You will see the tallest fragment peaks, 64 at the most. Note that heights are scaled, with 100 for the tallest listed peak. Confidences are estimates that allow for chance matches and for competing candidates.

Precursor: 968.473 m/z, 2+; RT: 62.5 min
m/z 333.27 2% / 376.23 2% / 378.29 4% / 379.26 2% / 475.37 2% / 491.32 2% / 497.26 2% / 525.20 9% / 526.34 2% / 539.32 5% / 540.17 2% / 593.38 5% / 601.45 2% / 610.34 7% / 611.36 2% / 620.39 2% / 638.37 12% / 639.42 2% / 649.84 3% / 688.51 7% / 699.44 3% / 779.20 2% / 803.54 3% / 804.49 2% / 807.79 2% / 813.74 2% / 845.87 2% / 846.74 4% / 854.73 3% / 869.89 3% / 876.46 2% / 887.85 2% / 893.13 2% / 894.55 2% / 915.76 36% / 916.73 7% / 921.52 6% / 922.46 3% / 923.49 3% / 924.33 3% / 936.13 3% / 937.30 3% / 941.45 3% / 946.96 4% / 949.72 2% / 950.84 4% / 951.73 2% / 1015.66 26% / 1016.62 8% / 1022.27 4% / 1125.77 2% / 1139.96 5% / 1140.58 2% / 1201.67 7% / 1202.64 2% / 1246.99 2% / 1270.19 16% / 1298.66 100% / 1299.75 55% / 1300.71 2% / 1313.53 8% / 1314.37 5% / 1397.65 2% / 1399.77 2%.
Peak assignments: b(4) 539.32 | b(4) 13C 540.17 | a(5) 610.34 | b(5)-H2O 620.39 | b(5) 638.37 | b(5) 13C 639.42 | y(11)++ 649.84 | y(6) 688.51 | y(12)++ 699.44 | y(7) 803.54 | y(7) 13C 804.49 | b(7) 921.52 | b(7) 13C 922.46 | y(9) 1015.66 | y(9) 13C 1016.62 | y(10) 1201.67 | y(10) 13C 1202.64 | y(11) 1298.66 | y(11) 13C 1299.75
Interpretation: YFIDVPWPDDPTAIMR (confidence 0.80)

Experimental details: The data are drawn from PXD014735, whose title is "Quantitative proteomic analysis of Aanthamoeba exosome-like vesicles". Organism(s): Acanthamoeba castellanii. Sample details: strain: ATCC 30010; material: extracellular vesicles from culture supernatant; medium: PYG medium (proteose peptone yeast extract glucose); extract: exosome-like vesicle protein, trypsin digest, desalted. Digestion was done with trypsin. The peptide ions were fragmented by CID; the mass spectrometer was LTQ Orbitrap. MS2 resolution: low (0.5 m/z tolerance).